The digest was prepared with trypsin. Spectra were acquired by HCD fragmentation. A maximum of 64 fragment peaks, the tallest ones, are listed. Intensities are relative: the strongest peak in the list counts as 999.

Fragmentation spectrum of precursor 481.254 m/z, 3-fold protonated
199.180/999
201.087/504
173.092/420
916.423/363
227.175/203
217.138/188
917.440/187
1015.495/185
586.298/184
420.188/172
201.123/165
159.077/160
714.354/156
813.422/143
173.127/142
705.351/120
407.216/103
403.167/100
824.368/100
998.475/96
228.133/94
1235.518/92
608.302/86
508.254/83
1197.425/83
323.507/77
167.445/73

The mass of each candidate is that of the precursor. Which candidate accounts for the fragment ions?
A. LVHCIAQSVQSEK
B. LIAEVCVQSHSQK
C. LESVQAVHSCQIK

LIAEVCVQSHSQK, labeled B. The b and y ions that match come to 0 for A, 9 for B and 0 for C.

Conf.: 0.99
Ions assigned: 586.298 is y5, 714.354 is y6 +Q, 813.422 is y7 +V, 407.216 is y7 2+, 916.423 is y8 +C, 1015.495 is y9 +V, 508.254 is y9 2+, 608.302 is y11 2+ +AE, 227.175 is b2 +LI, 173.092 is y3-NH3 2+, 998.475 is y9-NH3, 199.180 is a2, 201.087 is AE internal, 228.133 is VQ internal, 403.167 is AEVC internal